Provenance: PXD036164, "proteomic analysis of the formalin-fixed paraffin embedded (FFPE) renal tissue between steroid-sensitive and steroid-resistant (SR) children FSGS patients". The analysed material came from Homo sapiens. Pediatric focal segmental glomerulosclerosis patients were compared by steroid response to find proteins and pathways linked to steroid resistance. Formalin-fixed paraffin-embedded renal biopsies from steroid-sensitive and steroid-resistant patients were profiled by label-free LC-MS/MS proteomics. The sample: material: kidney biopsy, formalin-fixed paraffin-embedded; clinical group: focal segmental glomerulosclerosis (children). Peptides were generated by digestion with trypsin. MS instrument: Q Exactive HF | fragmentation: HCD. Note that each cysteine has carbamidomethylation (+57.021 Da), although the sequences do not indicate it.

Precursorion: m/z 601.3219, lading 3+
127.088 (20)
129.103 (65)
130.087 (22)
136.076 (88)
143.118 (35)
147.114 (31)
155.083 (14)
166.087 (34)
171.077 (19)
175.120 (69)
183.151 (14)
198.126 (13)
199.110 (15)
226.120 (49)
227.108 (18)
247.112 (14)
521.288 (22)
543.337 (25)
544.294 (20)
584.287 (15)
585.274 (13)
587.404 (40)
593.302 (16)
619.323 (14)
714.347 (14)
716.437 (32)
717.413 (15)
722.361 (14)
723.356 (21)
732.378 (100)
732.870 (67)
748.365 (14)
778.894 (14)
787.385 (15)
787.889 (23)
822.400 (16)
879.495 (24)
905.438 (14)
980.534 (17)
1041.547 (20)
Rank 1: LPQPEEGATYEGIQK(+14.02)K
Conf.: 0.25
Could also be: LPQPEEGATYE(+14.02)GIQKK (prob. 0.10)
Fragment assignments for the leading candidate: y1-18 (129.10), y1-17 (130.09), immonium Y (136.08), y1 (147.11), a2 (183.15), y11^2+ (619.32), y6 (716.44), y13-18^2+ (723.36), y13^2+ (732.38), y14-18^2+ (787.39), y14-17^2+ (787.89), b8 (822.40), y7 (879.50), b9-18 (905.44), y8 (980.53)